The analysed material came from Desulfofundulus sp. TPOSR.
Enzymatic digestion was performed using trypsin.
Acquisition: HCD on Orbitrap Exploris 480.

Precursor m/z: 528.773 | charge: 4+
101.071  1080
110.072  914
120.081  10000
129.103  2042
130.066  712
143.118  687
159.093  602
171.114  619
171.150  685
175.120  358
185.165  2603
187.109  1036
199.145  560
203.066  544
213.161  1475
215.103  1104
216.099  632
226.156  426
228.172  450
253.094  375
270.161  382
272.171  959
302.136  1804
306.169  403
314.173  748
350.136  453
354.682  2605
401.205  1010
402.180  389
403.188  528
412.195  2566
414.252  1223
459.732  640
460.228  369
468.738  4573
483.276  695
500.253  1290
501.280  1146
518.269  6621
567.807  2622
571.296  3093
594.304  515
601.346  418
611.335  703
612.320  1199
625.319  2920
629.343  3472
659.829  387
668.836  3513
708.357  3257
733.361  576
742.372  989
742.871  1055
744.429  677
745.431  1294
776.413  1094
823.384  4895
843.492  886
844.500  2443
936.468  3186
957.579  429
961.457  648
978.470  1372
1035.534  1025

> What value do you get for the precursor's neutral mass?
Multiplying (m/z − 1.00728) by 4 gives a neutral mass of 2111.063 Da.

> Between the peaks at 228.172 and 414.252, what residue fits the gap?
Spacing 186.080 -> tryptophan (W), residue mass 186.079.

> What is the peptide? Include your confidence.
KVWSQFSDVVIDHANNPR - 99%

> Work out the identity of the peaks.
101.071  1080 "imm. Q"
110.072  914 "imm. H"
120.081  10000 "imm. F"
129.103  2042 "?"
130.066  712 "?"
143.118  687 "?"
159.093  602 "imm. W"
171.114  619 "?"
171.150  685 "internal-VV-CO"
175.120  358 "y1"
185.165  2603 "internal-VI-CO"
187.109  1036 "internal-DV-CO"
199.145  560 "internal-VV"
203.066  544 "internal-SD"
213.161  1475 "internal-VI"
215.103  1104 "internal-DV"
216.099  632 "internal-SQ"
226.156  426 "?"
228.172  450 "b2"
253.094  375 "internal-DH"
270.161  382 "?"
272.171  959 "y2"
302.136  1804 "internal-SDV"
306.169  403 "b5-H2O 2+"
314.173  748 "internal-DVV"
350.136  453 "internal-FSD"
354.682  2605 "y6 2+"
401.205  1010 "internal-SDVV"
402.180  389 "internal-WSQ"
403.188  528 "y7-H2O 2+"
412.195  2566 "y7 2+"
414.252  1223 "b3"
459.732  640 "y8-H2O 2+"
460.228  369 "y8-NH3 2+"
468.738  4573 "y8 2+"
483.276  695 "b4-H2O"
500.253  1290 "?"
501.280  1146 "b4"
518.269  6621 "y9 2+"
567.807  2622 "y10 2+"
571.296  3093 "y5"
594.304  515 "?"
601.346  418 "a5"
611.335  703 "b5-H2O"
612.320  1199 "b5-NH3"
625.319  2920 "y11 2+"
629.343  3472 "b5"
659.829  387 "y12-H2O 2+"
668.836  3513 "y12 2+"
708.357  3257 "y6"
733.361  576 "y13-H2O 2+"
742.372  989 "y13 2+"
742.871  1055 "y13 2+ isotope"
744.429  677 "?"
745.431  1294 "?"
776.413  1094 "b6"
823.384  4895 "y7"
843.492  886 "?"
844.500  2443 "?"
936.468  3186 "y8"
957.579  429 "?"
961.457  648 "?"
978.470  1372 "b8"
1035.534  1025 "y9"

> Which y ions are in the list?
y1, y2, y5, y6, y7, y8, y9, y10, y11, y12 and y13.

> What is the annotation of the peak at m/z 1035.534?
The m/z 1035.534 peak is y9, meaning the last 9 residues (VIDHANNPR), charge 1+.

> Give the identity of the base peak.
The signal at m/z 120.081 corresponds to imm. F, namely the immonium ion of phenylalanine.